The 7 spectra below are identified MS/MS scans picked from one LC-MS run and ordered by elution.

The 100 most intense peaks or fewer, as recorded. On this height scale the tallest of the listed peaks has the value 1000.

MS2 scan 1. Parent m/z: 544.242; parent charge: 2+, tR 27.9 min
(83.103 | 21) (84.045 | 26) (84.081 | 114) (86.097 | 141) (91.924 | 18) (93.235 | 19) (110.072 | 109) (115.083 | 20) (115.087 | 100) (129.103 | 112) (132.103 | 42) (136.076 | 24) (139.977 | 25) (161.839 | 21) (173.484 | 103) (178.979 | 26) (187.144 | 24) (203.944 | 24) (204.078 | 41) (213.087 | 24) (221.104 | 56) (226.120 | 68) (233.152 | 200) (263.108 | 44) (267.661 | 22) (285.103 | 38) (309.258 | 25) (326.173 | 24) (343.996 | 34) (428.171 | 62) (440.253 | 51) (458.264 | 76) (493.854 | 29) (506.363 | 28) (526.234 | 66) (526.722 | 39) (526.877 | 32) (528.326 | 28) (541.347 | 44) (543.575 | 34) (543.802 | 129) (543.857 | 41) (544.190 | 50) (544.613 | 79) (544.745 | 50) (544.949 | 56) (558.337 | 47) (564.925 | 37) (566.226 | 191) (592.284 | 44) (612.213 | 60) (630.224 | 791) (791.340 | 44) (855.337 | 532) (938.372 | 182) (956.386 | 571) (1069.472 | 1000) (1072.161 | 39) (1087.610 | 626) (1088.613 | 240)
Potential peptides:
1. HM[Oxidation]ETDPQTI (prob. 0.99)
Mods: oxidation on M2
Monoisotopic mass: 1086.4652 Da
Explained peaks: 84.045 [imm(E-H2O)], 86.097 [imm(L/I)], 110.072 [imm(H)], 132.103 [y1], 213.087 [internal DP], 221.104 [b2-CH4SO], 226.120 [internal PQ], 233.152 [y2], 285.103 [b2], 428.171 [b7++], 440.253 [y4-H2O], 458.264 [y4], 566.226 [b5-CH4SO], 612.213 [b5-H2O], 630.224 [b5], 791.340 [b7-CH4SO], 855.337 [b7], 938.372 [b8-H2O], 956.386 [b8]

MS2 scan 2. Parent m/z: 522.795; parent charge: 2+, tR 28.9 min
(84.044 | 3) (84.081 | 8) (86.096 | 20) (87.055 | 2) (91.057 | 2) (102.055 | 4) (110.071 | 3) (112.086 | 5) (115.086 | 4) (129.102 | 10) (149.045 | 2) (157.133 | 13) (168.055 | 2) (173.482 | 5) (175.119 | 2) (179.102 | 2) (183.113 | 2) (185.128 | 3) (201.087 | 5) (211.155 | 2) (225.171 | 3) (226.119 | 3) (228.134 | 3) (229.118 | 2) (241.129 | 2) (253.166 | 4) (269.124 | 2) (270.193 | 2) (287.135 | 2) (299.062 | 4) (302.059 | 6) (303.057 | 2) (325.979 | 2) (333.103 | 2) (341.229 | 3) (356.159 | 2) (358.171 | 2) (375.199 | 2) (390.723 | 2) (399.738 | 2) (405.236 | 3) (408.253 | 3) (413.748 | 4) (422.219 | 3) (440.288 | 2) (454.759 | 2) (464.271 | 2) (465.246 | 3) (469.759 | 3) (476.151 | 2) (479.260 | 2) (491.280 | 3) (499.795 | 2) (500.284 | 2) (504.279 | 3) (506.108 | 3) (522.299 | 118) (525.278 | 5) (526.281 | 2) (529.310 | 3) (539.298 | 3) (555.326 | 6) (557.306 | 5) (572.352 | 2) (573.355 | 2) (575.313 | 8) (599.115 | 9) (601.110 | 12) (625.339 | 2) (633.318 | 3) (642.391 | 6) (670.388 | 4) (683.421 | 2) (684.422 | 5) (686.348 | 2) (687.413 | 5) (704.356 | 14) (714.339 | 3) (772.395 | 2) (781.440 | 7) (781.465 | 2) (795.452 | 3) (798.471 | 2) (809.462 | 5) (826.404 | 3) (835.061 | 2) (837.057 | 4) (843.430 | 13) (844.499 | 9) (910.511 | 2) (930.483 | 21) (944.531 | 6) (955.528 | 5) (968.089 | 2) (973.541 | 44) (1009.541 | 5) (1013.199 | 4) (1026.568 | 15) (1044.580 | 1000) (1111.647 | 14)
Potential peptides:
1. ALRESLREA (prob. 0.90)
Mods: none
Monoisotopic mass: 1043.5724 Da
Explained peaks: 84.044 [imm(E-H2O)], 86.096 [imm(L/I)], 102.055 [imm(E)], 112.086 [imm(R-NH3)], 157.133 [a2], 185.128 [b2], 201.087 [y2-H2O], 341.229 [b3], 358.171 [y3-NH3], 375.199 [y3], 405.236 [b7-NH3++], 413.748 [b7++], 422.219 [y7-NH3++], 469.759 [b8-NH3++], 529.310 [a5], 539.298 [b5-H2O], 557.306 [b5], 575.313 [y5], 642.391 [a6], 670.388 [b6], 686.348 [y6-H2O], 704.356 [y6], 809.462 [b7-NH3], 843.430 [y7-NH3], 955.528 [b8], 973.541 [y8], 1044.580 [precursor]

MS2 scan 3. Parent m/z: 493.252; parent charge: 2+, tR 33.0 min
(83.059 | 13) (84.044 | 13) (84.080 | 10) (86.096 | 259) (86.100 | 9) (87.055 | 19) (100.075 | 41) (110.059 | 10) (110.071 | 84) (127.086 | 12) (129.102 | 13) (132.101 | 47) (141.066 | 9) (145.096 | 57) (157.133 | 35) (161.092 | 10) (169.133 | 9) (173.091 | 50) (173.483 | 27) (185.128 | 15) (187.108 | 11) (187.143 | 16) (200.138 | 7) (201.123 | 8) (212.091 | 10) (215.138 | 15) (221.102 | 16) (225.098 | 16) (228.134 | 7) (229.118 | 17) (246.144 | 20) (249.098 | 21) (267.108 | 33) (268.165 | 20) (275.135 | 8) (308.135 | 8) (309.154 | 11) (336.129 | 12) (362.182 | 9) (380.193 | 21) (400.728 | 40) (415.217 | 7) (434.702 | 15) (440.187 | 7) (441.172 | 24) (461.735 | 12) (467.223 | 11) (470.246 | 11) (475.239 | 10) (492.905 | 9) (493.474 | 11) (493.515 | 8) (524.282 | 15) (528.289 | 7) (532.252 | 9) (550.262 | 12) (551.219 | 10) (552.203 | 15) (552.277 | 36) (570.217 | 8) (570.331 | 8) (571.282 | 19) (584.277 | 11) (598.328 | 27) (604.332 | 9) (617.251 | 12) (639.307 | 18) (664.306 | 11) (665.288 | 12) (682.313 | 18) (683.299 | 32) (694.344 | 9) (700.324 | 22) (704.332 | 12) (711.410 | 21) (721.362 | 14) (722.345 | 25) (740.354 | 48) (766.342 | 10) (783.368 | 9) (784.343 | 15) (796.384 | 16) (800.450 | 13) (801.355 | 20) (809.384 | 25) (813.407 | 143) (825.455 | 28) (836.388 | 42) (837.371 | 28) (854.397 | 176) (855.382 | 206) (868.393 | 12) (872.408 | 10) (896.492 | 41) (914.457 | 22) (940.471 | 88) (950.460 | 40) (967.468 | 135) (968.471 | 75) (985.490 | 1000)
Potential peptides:
1. ATLEHSTNL (prob. 0.99)
Mods: none
Monoisotopic mass: 984.4876 Da
Explained peaks: 84.044 [imm(E-H2O)], 86.096 [imm(L/I)], 87.055 [imm(N)], 110.071 [imm(H)], 132.101 [y1], 145.096 [a2], 173.091 [b2], 228.134 [y2-H2O], 229.118 [y2-NH3], 246.144 [y2], 268.165 [b3-H2O], 362.182 [internal LEH-H2O], 380.193 [internal LEH], 415.217 [b4], 440.187 [internal HSTN], 467.223 [internal LEHS], 524.282 [a5], 552.277 [b5], 571.282 [y5], 639.307 [b6], 682.313 [y6-H2O], 683.299 [y6-NH3], 700.324 [y6], 722.345 [b7-H2O], 740.354 [b7], 796.384 [y7-NH3], 813.407 [y7], 836.388 [b8-H2O], 837.371 [b8-NH3], 854.397 [b8], 914.457 [y8], 985.490 [precursor]

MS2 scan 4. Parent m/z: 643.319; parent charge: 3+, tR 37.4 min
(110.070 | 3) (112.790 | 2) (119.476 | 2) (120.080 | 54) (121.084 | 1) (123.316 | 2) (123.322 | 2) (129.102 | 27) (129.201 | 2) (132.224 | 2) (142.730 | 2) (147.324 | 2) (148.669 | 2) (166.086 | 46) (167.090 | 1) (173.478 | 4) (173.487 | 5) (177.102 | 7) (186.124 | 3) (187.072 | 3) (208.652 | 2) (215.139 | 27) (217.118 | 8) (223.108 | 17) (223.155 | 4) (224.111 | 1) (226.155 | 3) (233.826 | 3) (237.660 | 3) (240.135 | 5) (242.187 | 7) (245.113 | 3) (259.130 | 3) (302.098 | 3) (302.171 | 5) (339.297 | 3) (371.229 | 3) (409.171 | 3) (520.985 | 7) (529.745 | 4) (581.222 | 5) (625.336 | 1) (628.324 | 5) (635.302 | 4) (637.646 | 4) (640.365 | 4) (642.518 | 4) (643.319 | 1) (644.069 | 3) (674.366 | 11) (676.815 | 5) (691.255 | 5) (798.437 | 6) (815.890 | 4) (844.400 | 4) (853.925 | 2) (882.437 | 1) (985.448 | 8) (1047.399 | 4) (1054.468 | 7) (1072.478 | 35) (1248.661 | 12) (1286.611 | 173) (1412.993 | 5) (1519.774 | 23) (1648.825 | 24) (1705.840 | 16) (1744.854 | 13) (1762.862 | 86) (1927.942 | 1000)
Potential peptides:
1. IKEKYGKDATNVGDEGGF (prob. 0.90)
Mods: none
Monoisotopic mass: 1926.9323 Da
Explained peaks: 120.080 [imm(F)], 121.084 [imm(F) 13C], 166.086 [y1], 167.090 [y1 13C], 223.108 [y2], 224.111 [y2 13C], 242.187 [b2], 371.229 [b3], 409.171 [y4], 581.222 [y6], 637.646 [precursor-NH3+++], 643.319 [precursor+++], 674.366 [b12++], 1248.661 [b11], 1519.774 [b14], 1648.825 [b15], 1705.840 [b16], 1744.854 [b17-H2O], 1762.862 [b17], 1927.942 [precursor]

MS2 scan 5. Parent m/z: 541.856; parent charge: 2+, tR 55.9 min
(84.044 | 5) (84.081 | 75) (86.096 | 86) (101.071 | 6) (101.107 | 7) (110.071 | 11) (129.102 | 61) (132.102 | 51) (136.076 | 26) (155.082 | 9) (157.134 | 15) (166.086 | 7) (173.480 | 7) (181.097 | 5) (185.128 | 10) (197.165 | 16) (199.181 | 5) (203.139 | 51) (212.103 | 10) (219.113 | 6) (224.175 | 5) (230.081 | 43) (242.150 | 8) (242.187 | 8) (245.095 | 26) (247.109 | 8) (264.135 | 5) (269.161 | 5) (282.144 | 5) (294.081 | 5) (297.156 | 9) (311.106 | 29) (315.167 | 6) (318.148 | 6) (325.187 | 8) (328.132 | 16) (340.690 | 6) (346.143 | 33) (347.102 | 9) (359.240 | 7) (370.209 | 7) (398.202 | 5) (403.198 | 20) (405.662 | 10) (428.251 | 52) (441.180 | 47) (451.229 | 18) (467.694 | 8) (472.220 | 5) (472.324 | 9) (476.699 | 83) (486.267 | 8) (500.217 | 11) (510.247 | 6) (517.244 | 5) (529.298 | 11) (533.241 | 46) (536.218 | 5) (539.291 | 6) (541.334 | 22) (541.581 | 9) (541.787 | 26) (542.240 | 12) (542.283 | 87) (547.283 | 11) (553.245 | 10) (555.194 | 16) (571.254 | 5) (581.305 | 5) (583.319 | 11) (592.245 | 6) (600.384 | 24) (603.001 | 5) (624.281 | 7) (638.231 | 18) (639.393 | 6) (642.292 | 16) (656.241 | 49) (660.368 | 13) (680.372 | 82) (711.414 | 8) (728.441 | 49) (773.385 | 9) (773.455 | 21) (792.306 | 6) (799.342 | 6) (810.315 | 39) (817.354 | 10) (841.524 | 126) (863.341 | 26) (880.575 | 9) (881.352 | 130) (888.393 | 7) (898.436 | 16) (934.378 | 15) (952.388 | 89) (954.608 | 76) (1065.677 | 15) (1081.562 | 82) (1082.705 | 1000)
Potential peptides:
1. KLLQQIRLA (prob. 0.90)
Mods: none
Monoisotopic mass: 1081.6972 Da
Explained peaks: 84.044 [imm(Q-NH3)], 84.081 [imm(K-NH3)], 86.096 [imm(L/I)], 101.071 [imm(Q)], 101.107 [a1], 185.128 [y2-H2O], 203.139 [y2], 224.175 [b2-H2O], 242.187 [b2], 359.240 [y3], 472.324 [y4], 600.384 [y5], 711.414 [y6-NH3], 728.441 [y6], 841.524 [y7], 880.575 [b7], 954.608 [y8], 1082.705 [precursor]

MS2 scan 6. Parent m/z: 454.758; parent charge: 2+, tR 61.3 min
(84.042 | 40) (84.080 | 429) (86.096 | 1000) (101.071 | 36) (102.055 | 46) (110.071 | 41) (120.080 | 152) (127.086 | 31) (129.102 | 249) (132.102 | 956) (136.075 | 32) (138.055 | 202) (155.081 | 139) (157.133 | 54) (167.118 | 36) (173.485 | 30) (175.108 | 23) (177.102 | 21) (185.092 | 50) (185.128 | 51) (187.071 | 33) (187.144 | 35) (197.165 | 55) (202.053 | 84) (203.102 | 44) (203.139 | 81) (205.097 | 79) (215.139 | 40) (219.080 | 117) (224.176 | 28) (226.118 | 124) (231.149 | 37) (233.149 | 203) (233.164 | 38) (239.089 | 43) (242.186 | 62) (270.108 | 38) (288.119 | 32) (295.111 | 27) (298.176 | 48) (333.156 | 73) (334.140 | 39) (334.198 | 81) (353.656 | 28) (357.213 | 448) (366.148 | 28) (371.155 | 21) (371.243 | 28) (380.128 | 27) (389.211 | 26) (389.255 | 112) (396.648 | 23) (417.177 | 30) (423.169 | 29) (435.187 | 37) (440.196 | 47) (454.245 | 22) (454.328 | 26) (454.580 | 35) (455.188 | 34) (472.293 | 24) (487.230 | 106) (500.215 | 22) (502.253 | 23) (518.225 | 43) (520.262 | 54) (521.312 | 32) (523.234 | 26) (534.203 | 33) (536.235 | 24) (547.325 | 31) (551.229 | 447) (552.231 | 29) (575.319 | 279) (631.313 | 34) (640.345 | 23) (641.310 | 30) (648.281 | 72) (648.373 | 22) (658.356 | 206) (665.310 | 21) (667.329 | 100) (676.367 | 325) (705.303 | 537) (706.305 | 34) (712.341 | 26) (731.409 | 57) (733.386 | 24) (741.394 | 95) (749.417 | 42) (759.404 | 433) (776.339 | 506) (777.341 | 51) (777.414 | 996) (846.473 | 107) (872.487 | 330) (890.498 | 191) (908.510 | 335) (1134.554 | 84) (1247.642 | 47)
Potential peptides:
1. KLFGETTL (prob. 0.98)
Mods: none
Monoisotopic mass: 907.5015 Da
Explained peaks: 84.080 [imm(K-NH3)], 86.096 [imm(L/I)], 102.055 [imm(E)], 120.080 [imm(F)], 132.102 [y1], 175.108 [internal TT-CO], 177.102 [internal FG-CO], 185.092 [internal TT-H2O], 187.071 [internal GE], 203.102 [internal TT], 205.097 [internal FG], 215.139 [y2-H2O], 224.176 [b2-H2O], 233.149 [y2], 242.186 [b2], 270.108 [internal GET-H2O], 288.119 [internal GET], 334.140 [internal FGE], 334.198 [y3], 371.243 [b3-H2O], 389.211 [b7++], 389.255 [b3], 435.187 [internal FGET], 502.253 [y5-H2O], 520.262 [y5], 547.325 [a5], 575.319 [b5], 648.373 [a6], 658.356 [b6-H2O], 667.329 [y6], 676.367 [b6], 749.417 [a7], 759.404 [b7-H2O], 777.414 [b7], 908.510 [precursor]

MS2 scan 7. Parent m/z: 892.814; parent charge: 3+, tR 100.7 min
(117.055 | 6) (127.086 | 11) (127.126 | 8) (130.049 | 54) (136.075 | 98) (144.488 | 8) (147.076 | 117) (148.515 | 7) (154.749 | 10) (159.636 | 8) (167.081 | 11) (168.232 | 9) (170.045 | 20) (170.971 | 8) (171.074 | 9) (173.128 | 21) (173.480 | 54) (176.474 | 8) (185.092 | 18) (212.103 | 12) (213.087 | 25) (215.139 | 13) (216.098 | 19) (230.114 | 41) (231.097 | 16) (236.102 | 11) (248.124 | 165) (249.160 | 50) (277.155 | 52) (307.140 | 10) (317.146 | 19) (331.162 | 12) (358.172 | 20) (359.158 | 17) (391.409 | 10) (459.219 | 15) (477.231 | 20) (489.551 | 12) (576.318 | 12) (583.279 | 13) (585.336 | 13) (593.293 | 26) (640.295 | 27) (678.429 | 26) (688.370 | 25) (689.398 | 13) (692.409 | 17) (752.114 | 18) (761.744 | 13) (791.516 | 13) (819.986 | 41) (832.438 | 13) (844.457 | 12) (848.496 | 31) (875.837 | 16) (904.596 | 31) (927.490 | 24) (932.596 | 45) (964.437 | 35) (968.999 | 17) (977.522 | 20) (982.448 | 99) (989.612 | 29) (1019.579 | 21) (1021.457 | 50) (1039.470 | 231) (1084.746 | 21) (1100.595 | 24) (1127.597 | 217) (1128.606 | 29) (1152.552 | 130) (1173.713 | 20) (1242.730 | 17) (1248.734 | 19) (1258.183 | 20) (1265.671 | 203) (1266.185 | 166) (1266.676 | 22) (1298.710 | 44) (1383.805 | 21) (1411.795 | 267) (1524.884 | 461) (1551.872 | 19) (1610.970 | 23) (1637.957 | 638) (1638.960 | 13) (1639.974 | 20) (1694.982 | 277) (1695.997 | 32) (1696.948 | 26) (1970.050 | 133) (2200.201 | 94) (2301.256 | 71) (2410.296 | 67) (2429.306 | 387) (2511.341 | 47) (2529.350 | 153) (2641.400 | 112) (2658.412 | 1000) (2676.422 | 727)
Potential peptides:
1. YLTSQLPPLREIILGPSSAYTQTQ (prob. 0.99)
Mods: none
Monoisotopic mass: 2675.4170 Da
Explained peaks: 130.049 [y1-NH3], 136.075 [imm(Y)], 147.076 [y1], 167.081 [internal PS-H2O], 185.092 [internal PS], 215.139 [internal LT], 216.098 [internal SQ], 230.114 [y2-H2O], 231.097 [y2-NH3], 248.124 [y2], 249.160 [a2], 277.155 [b2], 317.146 [internal TSQ], 331.162 [internal TQT], 358.172 [y3-H2O], 359.158 [y3-NH3], 459.219 [y4-H2O], 477.231 [y4], 585.336 [b10++], 593.293 [b5], 640.295 [y5], 688.370 [b6-H2O], 832.438 [y15++], 964.437 [y9-H2O], 977.522 [y18-NH3++], 982.448 [y9], 1021.457 [y10-H2O], 1039.470 [y10], 1100.595 [b20++], 1152.552 [y11], 1265.671 [b23++], 1298.710 [b11], 1383.805 [a12], 1411.795 [b12], 1524.884 [b13], 1637.957 [b14], 1638.960 [b14 13C], 1639.974 [b14 13C2], 1694.982 [b15], 1695.997 [b15 13C], 2200.201 [b20], 2301.256 [b21], 2429.306 [b22], 2676.422 [precursor]

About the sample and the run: Material from Homo sapiens was analysed. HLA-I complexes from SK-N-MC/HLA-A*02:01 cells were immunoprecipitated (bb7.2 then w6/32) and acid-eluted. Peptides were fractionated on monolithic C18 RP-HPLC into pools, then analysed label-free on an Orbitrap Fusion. Was there a digestion step? No, the peptides were measured without protease treatment. These spectra were measured on Orbitrap Fusion.